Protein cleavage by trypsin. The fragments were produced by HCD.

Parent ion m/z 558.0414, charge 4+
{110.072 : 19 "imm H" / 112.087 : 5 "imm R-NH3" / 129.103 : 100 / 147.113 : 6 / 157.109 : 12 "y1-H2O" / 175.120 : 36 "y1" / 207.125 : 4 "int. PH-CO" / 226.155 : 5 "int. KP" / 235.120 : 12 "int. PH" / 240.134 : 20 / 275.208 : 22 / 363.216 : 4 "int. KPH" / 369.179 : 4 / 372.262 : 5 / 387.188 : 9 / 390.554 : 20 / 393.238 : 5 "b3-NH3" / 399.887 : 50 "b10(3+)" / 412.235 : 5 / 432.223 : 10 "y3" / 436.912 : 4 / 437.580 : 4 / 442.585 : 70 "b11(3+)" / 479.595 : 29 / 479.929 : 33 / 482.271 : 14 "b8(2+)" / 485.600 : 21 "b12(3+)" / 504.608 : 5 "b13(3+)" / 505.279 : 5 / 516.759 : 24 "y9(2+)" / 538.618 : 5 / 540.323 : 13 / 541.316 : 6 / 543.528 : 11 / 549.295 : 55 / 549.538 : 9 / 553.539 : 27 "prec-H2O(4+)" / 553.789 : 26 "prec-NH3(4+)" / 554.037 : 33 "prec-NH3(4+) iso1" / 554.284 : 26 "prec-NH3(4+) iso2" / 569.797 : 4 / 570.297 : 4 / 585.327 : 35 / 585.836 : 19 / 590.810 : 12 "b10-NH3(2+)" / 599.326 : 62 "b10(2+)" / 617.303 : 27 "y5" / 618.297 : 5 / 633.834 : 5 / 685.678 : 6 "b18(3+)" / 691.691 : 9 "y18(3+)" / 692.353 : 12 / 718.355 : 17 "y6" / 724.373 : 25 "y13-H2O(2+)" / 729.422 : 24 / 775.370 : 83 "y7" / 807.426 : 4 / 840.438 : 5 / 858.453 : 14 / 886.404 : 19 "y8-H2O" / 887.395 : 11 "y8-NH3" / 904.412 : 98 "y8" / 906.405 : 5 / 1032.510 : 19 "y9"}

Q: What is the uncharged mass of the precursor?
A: M = (m/z − 1.00728) × 4 = 2228.136 Da.

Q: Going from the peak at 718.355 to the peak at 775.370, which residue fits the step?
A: Gap 57.015: glycine (G), residue mass 57.021.

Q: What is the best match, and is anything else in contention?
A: RPRPPC(+57.02)AKPHKEGTGQQER
Chance of being right: 99%
Also possible: none found